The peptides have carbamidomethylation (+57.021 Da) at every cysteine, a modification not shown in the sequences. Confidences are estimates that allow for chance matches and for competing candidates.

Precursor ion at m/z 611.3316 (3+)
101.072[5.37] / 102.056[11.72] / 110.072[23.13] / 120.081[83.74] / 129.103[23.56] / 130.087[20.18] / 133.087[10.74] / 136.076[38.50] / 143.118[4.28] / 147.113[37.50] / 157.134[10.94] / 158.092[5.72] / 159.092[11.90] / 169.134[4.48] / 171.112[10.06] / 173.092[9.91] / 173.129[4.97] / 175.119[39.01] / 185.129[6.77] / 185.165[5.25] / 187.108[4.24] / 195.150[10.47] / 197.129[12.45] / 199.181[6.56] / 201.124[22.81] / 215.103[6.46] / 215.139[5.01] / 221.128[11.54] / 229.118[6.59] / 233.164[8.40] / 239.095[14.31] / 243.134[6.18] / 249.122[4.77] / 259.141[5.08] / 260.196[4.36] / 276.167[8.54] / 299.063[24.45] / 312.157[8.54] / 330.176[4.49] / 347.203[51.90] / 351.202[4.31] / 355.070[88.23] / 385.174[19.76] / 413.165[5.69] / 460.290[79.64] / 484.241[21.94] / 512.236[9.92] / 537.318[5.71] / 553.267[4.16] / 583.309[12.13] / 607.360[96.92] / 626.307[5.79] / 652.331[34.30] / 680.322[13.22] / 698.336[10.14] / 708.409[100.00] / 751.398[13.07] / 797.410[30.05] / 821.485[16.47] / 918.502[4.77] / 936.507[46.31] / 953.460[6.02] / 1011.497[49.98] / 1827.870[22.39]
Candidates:
1. VPTADVS(+27.99)VVDLTFIATR: probable, 90%
Modifications: formylation on S7; Chemical formula: C82H134N20O27; Mass error: +0.1 ppm; Share of listed intensity explained: 63%; Bonds covered: 13 of 16; Measured neutral mass: 1830.973 Da
Annotation:
101.072[5.37] "?" / 102.056[11.72] "?" / 110.072[23.13] "?" / 120.081[83.74] "immonium F" / 129.103[23.56] "?" / 130.087[20.18] "?" / 133.087[10.74] "?" / 136.076[38.50] "?" / 143.118[4.28] "?" / 147.113[37.50] "?" / 157.134[10.94] "internal IA-CO" / 158.092[5.72] "y(1)-NH3" / 159.092[11.90] "?" / 169.134[4.48] "a(2)" / 171.112[10.06] "?" / 173.092[9.91] "internal TA" / 173.129[4.97] "?" / 175.119[39.01] "y(1)" / 185.129[6.77] "internal IA" / 185.165[5.25] "?" / 187.108[4.24] "internal DV-CO" / 195.150[10.47] "?" / 197.129[12.45] "b(2)" / 199.181[6.56] "?" / 201.124[22.81] "internal DL-CO" / 215.103[6.46] "internal DV" / 215.139[5.01] "internal LT" / 221.128[11.54] "internal TF-CO" / 229.118[6.59] "internal DL" / 233.164[8.40] "?" / 239.095[14.31] "?" / 243.134[6.18] "?" / 249.122[4.77] "internal TF" / 259.141[5.08] "y(2)-NH3" / 260.196[4.36] "?" / 276.167[8.54] "y(2)" / 299.063[24.45] "?" / 312.157[8.54] "?" / 330.176[4.49] "y(3)-NH3" / 347.203[51.90] "y(3)" / 351.202[4.31] "b(4)-H2O" / 355.070[88.23] "?" / 385.174[19.76] "internal PTAD" / 413.165[5.69] "?" / 460.290[79.64] "y(4)" / 484.241[21.94] "b(5)" / 512.236[9.92] "?" / 537.318[5.71] "?" / 553.267[4.16] "?" / 583.309[12.13] "b(6)" / 607.360[96.92] "y(5)" / 626.307[5.79] "?" / 652.331[34.30] "?" / 680.322[13.22] "b(7)-H2O" / 698.336[10.14] "b(7)" / 708.409[100.00] "y(6)" / 751.398[13.07] "?" / 797.410[30.05] "b(8)" / 821.485[16.47] "y(7)" / 918.502[4.77] "y(8)-H2O" / 936.507[46.31] "y(8)" / 953.460[6.02] "?" / 1011.497[49.98] "b(10)" / 1827.870[22.39] "?"

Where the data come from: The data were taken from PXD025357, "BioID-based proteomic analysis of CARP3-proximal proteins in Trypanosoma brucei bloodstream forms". The sample under study is from Trypanosoma brucei. Conditions of this sample: material: cells; time: bloodstream form. The protease here was trypsin. Instrument used: Q Exactive. Where isotope peaks gave a fragment's charge, it was converted to its singly charged m/z.